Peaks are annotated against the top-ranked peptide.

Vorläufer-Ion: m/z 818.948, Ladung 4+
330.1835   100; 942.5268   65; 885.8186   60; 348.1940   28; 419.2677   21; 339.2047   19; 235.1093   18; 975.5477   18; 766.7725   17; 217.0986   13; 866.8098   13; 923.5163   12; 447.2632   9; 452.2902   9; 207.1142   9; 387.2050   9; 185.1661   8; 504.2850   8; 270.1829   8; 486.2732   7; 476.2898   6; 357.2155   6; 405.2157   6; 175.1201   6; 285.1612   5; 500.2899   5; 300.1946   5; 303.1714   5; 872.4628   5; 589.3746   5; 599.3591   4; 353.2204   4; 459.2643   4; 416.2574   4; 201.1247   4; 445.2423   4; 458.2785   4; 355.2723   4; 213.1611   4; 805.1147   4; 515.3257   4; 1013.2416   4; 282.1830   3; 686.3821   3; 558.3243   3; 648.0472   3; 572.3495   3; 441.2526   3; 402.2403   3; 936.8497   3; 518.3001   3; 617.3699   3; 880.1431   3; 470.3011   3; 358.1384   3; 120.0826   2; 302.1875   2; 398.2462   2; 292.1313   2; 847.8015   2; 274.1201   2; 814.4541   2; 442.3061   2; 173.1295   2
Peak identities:
y1	175.1201
y16 3+	648.0472
b2	235.1093
b3	348.1940
b4	447.2632
b5	504.2850
b6	617.3699
y5-NH3	686.3821
y6-NH3	872.4628
b2-H2O	217.0986
b3-H2O	330.1835
b5-H2O	486.2732
b6-H2O	599.3591
a2	207.1142
a4	419.2677
a5	476.2898
a6	589.3746
precursor-H2O 4+	814.4541
int. LVG	270.1829
int. SLV-H2O	282.1830
int. SLV	300.1946
int. SLVG	357.2155
int. GGQD	358.1384
imm(F)	120.0826
Putative peptide: FSLVGIGGQDLN[Deamidated]EGNRTLTLALIWQLMRR [35%]; FSLVGIGGQDLNEGN[Deamidated]RTLTLALIWQLMRR [25%]; FSLVGIGGQ[Deamidated]DLNEGNRTLTLALIWQLMRR [25%]; none of these [15%]
These differ only in where the modification sits.
Organism: Homo sapiens
Neutral mass: 3271.763 Da

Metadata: The sample was prepared from Homo sapiens. The sample was digested using trypsin. The experiment used HCD for fragmentation.